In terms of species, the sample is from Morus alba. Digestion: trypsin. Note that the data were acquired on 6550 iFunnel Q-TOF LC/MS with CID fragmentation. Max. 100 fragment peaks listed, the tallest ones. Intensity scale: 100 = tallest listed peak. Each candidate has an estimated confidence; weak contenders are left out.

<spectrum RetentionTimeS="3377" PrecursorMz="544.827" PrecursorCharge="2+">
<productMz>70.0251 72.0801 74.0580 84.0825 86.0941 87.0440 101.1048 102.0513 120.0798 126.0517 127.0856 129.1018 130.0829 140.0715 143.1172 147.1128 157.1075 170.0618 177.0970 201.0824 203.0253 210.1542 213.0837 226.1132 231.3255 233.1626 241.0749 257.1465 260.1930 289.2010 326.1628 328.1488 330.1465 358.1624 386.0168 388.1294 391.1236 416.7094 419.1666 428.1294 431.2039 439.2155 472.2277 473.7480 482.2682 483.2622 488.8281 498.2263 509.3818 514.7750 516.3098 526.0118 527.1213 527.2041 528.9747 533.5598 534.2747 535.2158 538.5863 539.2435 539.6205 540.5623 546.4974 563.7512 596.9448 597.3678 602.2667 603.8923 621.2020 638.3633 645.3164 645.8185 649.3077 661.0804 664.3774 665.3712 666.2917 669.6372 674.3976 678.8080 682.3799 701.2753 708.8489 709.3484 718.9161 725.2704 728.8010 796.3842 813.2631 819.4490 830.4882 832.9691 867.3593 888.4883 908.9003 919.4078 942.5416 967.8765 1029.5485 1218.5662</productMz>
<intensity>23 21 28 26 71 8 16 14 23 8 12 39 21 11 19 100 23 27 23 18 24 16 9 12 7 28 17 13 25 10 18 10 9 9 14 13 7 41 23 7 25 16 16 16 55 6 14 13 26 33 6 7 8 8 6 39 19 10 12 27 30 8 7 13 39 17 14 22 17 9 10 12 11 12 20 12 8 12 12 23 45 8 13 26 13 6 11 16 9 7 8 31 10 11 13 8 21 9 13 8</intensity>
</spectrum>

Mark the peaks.
- 147.1128: y_1+
- 86.0941: L/I immonium
- 482.2682: b_4+
- 682.3799: b_6+
- 129.1018: y_1-H2O+
- 74.0580: T immonium
- 260.1930: y_2+
- 120.0798: F immonium
- 130.0829: y_1-NH3+
- 942.5416: b_8+
- 72.0801: V immonium
- 664.3774: b_6-H2O+
- 101.1048: K immonium
- 665.3712: b_6-NH3+
- 819.4490: y_7+

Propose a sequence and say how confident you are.
RLPDVTFLK
Confidence in the match: secure

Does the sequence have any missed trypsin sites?
The sequence shows 1: after R1.